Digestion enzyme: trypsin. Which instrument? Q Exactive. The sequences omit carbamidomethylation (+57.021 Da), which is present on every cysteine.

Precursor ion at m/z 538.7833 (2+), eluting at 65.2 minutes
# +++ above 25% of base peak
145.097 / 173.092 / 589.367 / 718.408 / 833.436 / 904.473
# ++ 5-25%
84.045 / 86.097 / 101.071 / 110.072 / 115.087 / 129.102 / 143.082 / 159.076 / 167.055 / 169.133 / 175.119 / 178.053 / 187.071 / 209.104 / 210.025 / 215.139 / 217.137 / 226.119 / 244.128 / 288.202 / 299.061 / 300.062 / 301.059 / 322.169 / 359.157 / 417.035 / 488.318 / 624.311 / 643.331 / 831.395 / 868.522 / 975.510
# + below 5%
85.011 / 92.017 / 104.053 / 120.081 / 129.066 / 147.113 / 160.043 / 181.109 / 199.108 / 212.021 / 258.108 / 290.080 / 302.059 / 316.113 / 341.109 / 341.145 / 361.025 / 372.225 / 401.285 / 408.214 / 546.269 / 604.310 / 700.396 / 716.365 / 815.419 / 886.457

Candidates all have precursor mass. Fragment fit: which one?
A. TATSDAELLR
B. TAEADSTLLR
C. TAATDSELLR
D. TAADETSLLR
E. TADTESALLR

Option D. The counts of b and y ions that match are 6 for A, 7 for B, 8 for C, 12 for D and 6 for E.

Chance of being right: 0.99
Peak labels:
m/z 145.097: a2
m/z 173.092: b2
m/z 904.473: y8
m/z 833.436: y7
m/z 589.367: y5
m/z 718.408: y6
m/z 86.097: imm(L/I)
m/z 175.119: y1
m/z 488.318: y4
m/z 244.128: b3
m/z 187.071: internal AD
m/z 226.119: b3-H2O
m/z 115.087: internal AA-CO
m/z 288.202: y2
m/z 159.076: internal AD-CO
m/z 143.082: internal AA
m/z 975.510: y9
m/z 84.045: imm(E-H2O)
m/z 359.157: b4
m/z 700.396: y6-H2O
m/z 341.145: b4-H2O
m/z 258.108: internal AAD
m/z 886.457: y8-H2O
m/z 401.285: y3
m/z 316.113: internal ADE
m/z 408.214: y7-H2O^2
m/z 815.419: y7-H2O